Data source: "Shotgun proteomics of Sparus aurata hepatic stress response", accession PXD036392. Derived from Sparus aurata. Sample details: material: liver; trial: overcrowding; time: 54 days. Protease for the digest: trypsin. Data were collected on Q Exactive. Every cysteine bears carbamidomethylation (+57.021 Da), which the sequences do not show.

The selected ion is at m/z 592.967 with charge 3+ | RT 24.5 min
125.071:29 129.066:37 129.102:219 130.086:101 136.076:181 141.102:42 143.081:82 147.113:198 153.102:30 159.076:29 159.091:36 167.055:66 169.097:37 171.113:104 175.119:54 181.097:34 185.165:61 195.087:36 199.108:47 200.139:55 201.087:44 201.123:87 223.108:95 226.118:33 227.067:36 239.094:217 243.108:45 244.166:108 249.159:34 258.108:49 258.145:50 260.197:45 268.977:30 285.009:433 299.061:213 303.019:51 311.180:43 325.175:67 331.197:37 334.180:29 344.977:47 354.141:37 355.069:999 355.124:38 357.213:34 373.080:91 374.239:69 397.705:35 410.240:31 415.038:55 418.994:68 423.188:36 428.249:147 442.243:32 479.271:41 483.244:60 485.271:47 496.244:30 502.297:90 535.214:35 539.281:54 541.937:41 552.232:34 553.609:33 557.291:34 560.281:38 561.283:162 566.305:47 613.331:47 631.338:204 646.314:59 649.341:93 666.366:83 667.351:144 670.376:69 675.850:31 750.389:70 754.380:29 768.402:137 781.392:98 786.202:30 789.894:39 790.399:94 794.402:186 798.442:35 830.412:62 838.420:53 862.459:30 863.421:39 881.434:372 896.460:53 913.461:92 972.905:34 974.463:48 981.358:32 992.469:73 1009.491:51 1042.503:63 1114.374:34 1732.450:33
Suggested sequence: TPGRPASTQSYEQNIK 99%
Chemical formula: C75H121N23O27 | Monoisotopic mass: 1775.8802 Da | Share of listed intensity explained: 38% | Protein's organism: Sparus aurata | Stretches of unproven order: G3-S7
Annotation: {"y1 +K": 147.113, "y2 +I": 260.197, "y3 +N": 374.239, "y4 +Q": 502.297, "y5 +E": 631.338, "y6 +Y": 794.402, "y6(2+)": 397.705, "y7 +S": 881.434, "y8 +Q": 1009.491, "y14(2+)": 789.894, "y15(2+) +P": 838.420, "b2 +TP": 199.108, "b7": 667.351, "b7(2+)": 334.180, "b8 +T": 768.402, "b9 +Q": 896.460, "y1-H2O": 129.102, "y1-NH3": 130.086, "y3-NH3": 357.213, "y4-NH3": 485.271, "y5-H2O": 613.331, "y7-H2O": 863.421, "y8-NH3": 992.469, "y8-H2O(2+)": 496.244, "b2-H2O": 181.097, "b7-H2O": 649.341, "b7-H2O(2+)": 325.175, "b8-H2O": 750.389, "b10-H2O(2+)": 483.244, "a2": 171.113, "int PGR": 311.180, "int PGRPA": 479.271, "int YEQN": 535.214, "int PGRPAS": 566.305, "imm(Y)": 136.076}